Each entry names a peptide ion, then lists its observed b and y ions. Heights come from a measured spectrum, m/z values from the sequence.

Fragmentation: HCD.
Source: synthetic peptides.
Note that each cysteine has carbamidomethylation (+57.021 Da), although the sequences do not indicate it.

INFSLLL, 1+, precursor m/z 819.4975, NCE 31
228.134 97 b2
245.186 42 y2
375.203 66 b3
462.235 76 b4
575.319 100 b5
688.403 16 b6

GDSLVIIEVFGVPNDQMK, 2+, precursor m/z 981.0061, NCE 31
147.113 4 y1
260.088 6 b3
373.172 14 b4
406.212 5 y3
472.240 15 b5
521.239 7 y4
585.324 11 b6
698.408 3 b7
732.334 100 y6
827.451 4 b8
831.403 9 y7
888.424 23 y8
1035.493 29 y9
1134.561 18 y10
1263.604 15 y11
1376.688 18 y12
1489.772 9 y13

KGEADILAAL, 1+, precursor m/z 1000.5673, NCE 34
186.124 3 b2
203.139 2 y2
315.166 17 b3
386.203 38 b4
501.230 100 b5
614.314 89 b6
727.398 64 b7
798.436 56 b8
869.473 40 b9

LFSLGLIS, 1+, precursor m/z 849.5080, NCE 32
219.134 20 y2
261.160 56 b2
348.192 86 b3
389.239 5 y4
461.276 9 b4
518.297 100 b5
589.356 6 y6
631.381 67 b6
744.465 9 b7

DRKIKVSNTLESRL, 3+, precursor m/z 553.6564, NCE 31
132.102 9 y1
272.135 6 b2
321.208 36 b5²⁺
370.742 70 b6²⁺
375.235 55 y3
400.230 6 b3
414.259 36 b7²⁺
471.280 30 b8²⁺
504.278 100 y4
513.314 27 b4
521.804 45 b9²⁺
573.828 6 y10²⁺
578.346 30 b10²⁺
617.362 79 y5
641.409 21 b5
642.867 24 b11²⁺
686.383 12 b12²⁺
694.417 9 y12²⁺
718.409 52 y6
740.478 12 b6
832.452 27 y7
919.484 39 y8
1018.553 6 y9